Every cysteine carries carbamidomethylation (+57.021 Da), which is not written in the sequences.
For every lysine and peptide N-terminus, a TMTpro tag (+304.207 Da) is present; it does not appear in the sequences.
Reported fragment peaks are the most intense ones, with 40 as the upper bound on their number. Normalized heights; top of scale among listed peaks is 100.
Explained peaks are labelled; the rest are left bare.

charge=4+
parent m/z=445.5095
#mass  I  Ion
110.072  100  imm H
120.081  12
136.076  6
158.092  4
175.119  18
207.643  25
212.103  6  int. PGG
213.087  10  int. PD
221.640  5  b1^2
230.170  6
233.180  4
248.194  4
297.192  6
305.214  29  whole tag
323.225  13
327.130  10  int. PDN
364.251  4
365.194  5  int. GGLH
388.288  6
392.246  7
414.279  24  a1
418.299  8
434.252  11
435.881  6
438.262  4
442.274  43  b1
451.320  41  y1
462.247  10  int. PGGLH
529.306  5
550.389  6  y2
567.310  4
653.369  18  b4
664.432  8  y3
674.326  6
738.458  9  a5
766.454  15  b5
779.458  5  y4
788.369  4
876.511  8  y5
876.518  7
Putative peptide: HPGGLHPDNVK
Certainty: 0.99
PTMs: only the fixed ones; Chemical formula: C67[13C]14H129N19[15N]4O21; Bonds covered: 8 of 10; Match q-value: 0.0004; Source protein: Cyclin-dependent kinase 14 (CDK14, A0A9F2KUQ4); Location: 225-235; Taxon: Python bivittatus; Neutral mass: 1778.009 Da

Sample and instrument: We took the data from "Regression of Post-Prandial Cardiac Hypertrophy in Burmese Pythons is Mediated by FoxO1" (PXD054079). The material is from Python bivittatus. Conditions of this sample: material: heart ventricle tissue; mixed: pooled feeding timepoints (TMT multiplex). Digestion: trypsin. Recorded on Q Exactive HF-X. Charge deconvolution was applied to those fragments whose charge was readable.